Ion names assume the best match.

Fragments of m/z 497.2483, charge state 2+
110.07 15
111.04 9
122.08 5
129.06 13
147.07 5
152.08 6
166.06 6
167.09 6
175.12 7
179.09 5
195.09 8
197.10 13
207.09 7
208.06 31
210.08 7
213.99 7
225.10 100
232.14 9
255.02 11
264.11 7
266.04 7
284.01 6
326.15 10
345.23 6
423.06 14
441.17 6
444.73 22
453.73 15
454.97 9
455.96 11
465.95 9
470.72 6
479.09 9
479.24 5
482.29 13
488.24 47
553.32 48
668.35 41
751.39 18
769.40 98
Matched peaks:
y(1)	175.12
y(2)	232.14
y(3)	345.23
y(4)	482.29
y(5)	553.32
y(6)	668.35
y(7)	769.40
y(8)^2+	453.73
b(2)	225.10
b(3)	326.15
b(4)	441.17
y(7)-H2O	751.39
y(8)-H2O^2+	444.73
b(2)-H2O	207.09
a(2)	197.10
precursor-H2O^2+	488.24
immonium H	110.07
Likeliest peptide: SHTDAHLGR, probability 0.99
Elemental formula: C40H64N16O14
Precursor error: +3.3 ppm
Intensity explained: 70%
Bond coverage: 8 of 8
Residues whose order the peaks leave open: none

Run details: The specimen is from Homo sapiens. Precursors were fragmented using HCD.